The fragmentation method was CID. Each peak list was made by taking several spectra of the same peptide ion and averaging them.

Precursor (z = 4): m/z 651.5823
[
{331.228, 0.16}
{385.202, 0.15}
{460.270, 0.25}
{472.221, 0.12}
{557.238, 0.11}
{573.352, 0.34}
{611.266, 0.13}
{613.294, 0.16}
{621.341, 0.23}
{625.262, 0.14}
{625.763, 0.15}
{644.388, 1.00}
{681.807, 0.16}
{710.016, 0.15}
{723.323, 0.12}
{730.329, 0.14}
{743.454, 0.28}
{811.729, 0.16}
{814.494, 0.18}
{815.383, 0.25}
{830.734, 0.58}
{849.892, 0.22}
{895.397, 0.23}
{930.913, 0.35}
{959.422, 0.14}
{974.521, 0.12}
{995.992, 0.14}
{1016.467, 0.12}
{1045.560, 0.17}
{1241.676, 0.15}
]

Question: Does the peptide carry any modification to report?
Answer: Yes: carbamidomethylation on C17.

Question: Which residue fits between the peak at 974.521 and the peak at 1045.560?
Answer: The gap amounts to 71.039; the matching residue is alanine (A) at residue mass 71.037.

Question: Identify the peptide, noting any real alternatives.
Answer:
  LGSFAHGFTYSGHPVAC[+57.0215]AVAIEALK: 99%

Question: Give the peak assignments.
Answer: 331.23 -> y3, 460.27 -> y4, 573.35 -> y5, 644.39 -> y6, 743.45 -> y7, 814.49 -> y8, 974.52 -> y9, 1045.56 -> y10, 1241.68 -> y12, 621.34 -> y12^2+, 995.99 -> y19^2+, 710.02 -> y20^3+, 811.73 -> y23^3+, 830.73 -> y24^3+, 613.29 -> b6, 681.81 -> b13^2+, 730.33 -> b14^2+, 815.38 -> b16^2+, 895.40 -> b17^2+, 930.91 -> b18^2+, 385.20 -> int AIEA